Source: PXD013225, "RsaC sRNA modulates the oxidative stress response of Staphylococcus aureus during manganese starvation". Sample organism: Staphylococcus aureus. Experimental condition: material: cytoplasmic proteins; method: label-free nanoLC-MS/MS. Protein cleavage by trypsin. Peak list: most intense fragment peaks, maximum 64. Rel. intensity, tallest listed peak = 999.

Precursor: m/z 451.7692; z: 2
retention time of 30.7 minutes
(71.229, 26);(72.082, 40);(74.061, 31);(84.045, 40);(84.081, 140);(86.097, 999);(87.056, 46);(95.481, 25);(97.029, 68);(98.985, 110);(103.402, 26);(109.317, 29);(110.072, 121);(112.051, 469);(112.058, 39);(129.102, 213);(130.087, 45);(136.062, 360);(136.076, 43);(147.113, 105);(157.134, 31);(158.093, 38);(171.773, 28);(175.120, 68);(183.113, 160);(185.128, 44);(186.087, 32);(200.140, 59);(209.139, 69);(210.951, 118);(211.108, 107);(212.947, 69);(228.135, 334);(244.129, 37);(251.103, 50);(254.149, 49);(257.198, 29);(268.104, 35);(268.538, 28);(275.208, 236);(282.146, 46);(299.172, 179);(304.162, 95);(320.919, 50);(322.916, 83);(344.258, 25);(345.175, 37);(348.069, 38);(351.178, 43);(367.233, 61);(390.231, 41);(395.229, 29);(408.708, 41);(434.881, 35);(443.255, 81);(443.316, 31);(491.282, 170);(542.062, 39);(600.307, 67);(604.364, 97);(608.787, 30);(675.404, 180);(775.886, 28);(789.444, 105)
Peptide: LNALTDKK
Confidence in the match: firm, 99%
Modifications: none; Monoisotopic mass: 901.5233 Da; Precursor mass error: +0.6 ppm; Intensity explained: 56%; Cleavages seen: 7 of 7; Protein: Small ribosomal subunit protein uS3 (rpsC, P66552); Position in protein: 90-97; Observed mass: 901.524 Da; Order taken from the database: none
Fragment matches: y1 +K = 147.113, y2 +K = 275.208, y3 +D = 390.231, y4 +T = 491.282, y5 +L = 604.364, y6 +A = 675.404, y7 +N = 789.444, y7²⁺ = 395.229, b2 +LN = 228.135, b3 +A = 299.172, y1-H2O = 129.102, y1-NH3 = 130.087, y2-H2O = 257.198, b2-NH3 = 211.108, b3-NH3 = 282.146, a2 = 200.140, precursor-NH3²⁺ = 443.255, int AL-CO = 157.134, int NA-CO = 158.093, int AL = 185.128, int NA = 186.087, int DK = 244.129, int TDK = 345.175, imm. T = 74.061, imm. K-NH3 = 84.081, imm. L/I = 86.097, imm. N = 87.056